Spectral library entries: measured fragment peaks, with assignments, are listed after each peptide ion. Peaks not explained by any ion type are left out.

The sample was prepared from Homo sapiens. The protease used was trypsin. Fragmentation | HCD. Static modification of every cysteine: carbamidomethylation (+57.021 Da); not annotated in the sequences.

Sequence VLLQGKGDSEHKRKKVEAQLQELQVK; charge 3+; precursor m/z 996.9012
'213.159' '100' b2
'1268.209' '65' y22++
'926.188' '46' y24+++
'1175.649' '42' y20++
'1372.761' '41' b24++ iso1
'1308.735' '34' b23++ iso1
'246.181' '30' y2
'1251.693' '30' b22++
'1323.737' '29' y23-NH3++
'1089.620' '27' y18++
'1388.768' '25' y24++
'1240.195' '24' y21++ iso1
'326.242' '23' b3
'888.830' '23' y23+++ iso1
'487.324' '21' y4
'1332.239' '20' y23++
'1372.261' '19' b24++
'374.239' '16' y3
'811.465' '15' b8
'1259.191' '15' y22-H2O++
'1308.223' '15' b23++
'1056.601' '15' y9
'616.363' '13' y5
'963.875' '13' y25+++
'888.494' '12' y23+++
'967.044' '12' b17++
'356.229' '12' y3-H2O
'1067.088' '11' b19++ iso1
'1185.640' '11' y10
'1187.151' '11' b21++
'357.212' '11' y3-NH3
'958.529' '11' b17-NH3++
'857.506' '10' y7
'1167.640' '10' y10-H2O
'902.530' '10' b16++
'1239.698' '9' y21++
'1323.227' '9' y23-H2O++
'1167.136' '6' y20-NH3++
'371.193' '6' int(LQE)
'1066.588' '6' b19++
How sure: confident, 99%